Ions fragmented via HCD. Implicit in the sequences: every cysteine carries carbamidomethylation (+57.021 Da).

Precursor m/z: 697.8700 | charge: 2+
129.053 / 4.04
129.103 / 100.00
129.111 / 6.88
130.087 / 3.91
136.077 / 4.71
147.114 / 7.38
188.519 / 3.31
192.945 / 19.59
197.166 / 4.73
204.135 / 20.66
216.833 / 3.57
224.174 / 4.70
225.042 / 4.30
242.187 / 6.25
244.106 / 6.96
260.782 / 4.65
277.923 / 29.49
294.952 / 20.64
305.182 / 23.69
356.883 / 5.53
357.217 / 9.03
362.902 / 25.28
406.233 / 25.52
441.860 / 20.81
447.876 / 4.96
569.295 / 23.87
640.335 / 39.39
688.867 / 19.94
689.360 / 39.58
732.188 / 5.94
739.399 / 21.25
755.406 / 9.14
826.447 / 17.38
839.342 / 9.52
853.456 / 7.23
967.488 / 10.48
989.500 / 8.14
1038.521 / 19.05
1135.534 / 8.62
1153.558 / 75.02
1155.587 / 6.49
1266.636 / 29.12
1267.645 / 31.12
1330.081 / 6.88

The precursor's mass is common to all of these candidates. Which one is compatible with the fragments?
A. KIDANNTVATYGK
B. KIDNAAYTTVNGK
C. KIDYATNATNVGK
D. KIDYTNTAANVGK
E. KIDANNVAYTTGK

Choose E, KIDANNVAYTTGK.

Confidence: 0.99
Identified fragments:
y(1)-H2O+ 129.103
y(1)-NH3+ 130.087
imm. Y 136.077
y(1)+ 147.114
y(2)+ 204.135
b(2)-H2O+ 224.174
b(2)+ 242.187
y(3)+ 305.182
b(3)+ 357.217
y(4)+ 406.233
y(5)+ 569.295
y(6)+ 640.335
parent-H2O++ 688.867
parent-NH3++ 689.360
y(7)+ 739.399
b(7)+ 755.406
b(8)+ 826.447
y(8)+ 853.456
y(9)+ 967.488
b(9)+ 989.500
y(10)+ 1038.521
y(11)-H2O+ 1135.534
y(11)+ 1153.558
y(12)+ 1266.636
y(12)+ iso1 1267.645